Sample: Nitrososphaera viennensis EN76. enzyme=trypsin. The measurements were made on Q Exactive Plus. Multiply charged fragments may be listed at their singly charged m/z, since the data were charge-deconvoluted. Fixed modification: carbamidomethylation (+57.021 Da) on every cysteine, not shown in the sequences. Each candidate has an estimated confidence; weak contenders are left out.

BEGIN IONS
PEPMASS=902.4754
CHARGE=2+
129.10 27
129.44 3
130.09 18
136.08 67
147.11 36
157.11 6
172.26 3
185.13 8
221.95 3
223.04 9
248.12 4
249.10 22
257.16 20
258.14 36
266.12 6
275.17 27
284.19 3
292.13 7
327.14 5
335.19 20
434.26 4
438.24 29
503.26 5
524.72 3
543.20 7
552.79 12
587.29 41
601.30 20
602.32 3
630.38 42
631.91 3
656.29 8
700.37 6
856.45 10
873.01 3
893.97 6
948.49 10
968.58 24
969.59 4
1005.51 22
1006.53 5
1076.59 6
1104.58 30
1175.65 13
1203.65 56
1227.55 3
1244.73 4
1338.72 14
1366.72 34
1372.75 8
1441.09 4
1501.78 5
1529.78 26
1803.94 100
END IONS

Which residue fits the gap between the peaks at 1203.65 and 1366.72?
The match is tyrosine (Y): gap 163.07, residue mass 163.06.

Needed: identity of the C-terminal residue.
Residue: lysine (K).

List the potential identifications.
RFPADVYVGVVYYQK
Conf.: secure, 99%
Could also be: none in contention

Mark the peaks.
- 129.10: y1-H2O
- 130.09: y1-NH3
- 136.08: imm(Y)
- 147.11: y1
- 257.16: y2-H2O
- 258.14: y2-NH3
- 275.17: y2
- 292.13: int(YQ)
- 438.24: y3
- 503.26: b9++
- 552.79: b10++
- 587.29: b5
- 601.30: y4
- 700.37: y5
- 856.45: y7
- 893.97: precursor-NH3++
- 948.49: b8
- 1005.51: b9
- 1076.59: a10
- 1104.58: b10
- 1175.65: a11
- 1203.65: b11
- 1338.72: a12
- 1366.72: b12
- 1501.78: a13
- 1529.78: b13
- 1803.94: precursor

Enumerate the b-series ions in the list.
b5, b8, b9, b10, b11, b12 and b13.

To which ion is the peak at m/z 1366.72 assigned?
The peak at m/z 1366.72 comes from b12, that is, the first 12 residues (RFPADVYVGVVY), charge 1+.

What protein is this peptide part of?
DNA-directed RNA polymerase subunit beta (rpoB, A0A060HG39), residues 944 to 958.

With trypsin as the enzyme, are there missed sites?
Yes: after R1 (1 in all).